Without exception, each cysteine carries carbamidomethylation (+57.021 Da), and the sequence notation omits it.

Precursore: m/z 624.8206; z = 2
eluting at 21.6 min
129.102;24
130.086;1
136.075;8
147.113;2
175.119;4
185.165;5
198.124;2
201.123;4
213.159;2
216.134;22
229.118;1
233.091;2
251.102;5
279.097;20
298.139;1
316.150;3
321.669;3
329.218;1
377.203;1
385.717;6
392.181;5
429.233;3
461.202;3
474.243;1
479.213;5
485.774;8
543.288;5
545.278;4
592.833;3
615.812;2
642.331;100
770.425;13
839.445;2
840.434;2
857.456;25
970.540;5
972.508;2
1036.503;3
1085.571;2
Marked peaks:
y(1) +R: 175.119
y(4) +NNA: 474.243
y(5) +A: 545.278
y(6) +P: 642.331
y(6)²⁺: 321.669
y(7) +K: 770.425
y(7)²⁺: 385.717
y(8) +S: 857.456
y(8)²⁺: 429.233
y(9) +I: 970.540
y(9)²⁺: 485.774
y(10) +D: 1085.571
y(10)²⁺: 543.288
b(2) +YD: 279.097
b(3) +I: 392.181
b(4) +S: 479.213
y(7)-NH3²⁺: 377.203
y(8)-H2O: 839.445
y(8)-NH3: 840.434
b(4)-H2O: 461.202
a(2): 251.102
prec-H2O²⁺: 615.812
int SK-H2O: 198.124
int IS: 201.123
int SK: 216.134
int DI: 229.118
int DIS-H2O: 298.139
int DIS: 316.150
int ISK: 329.218
Y immonium: 136.075
First choice: YDISKPANNAR (99%)
Elemental formula: C53H85N17O18; Intensity explained: 86%; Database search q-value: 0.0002; From protein: Formate acetyltransferase (pflB, A0A2G8I7X0); Observed mass: 1247.627 Da; Order not fixed by the main ion series: N8-A10

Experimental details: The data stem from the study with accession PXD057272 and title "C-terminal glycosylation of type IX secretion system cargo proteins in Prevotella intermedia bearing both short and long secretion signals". Taxon: Prevotella intermedia ATCC 25611 = DSM 20706. Experimental condition: strain: ATCC 25611; medium: brain-heart infusion and tryptic soy broth with hemin, vitamin K and cysteine; time: 24 h growth. Cleavage enzyme: trypsin. Acquired on Orbitrap Fusion Lumos.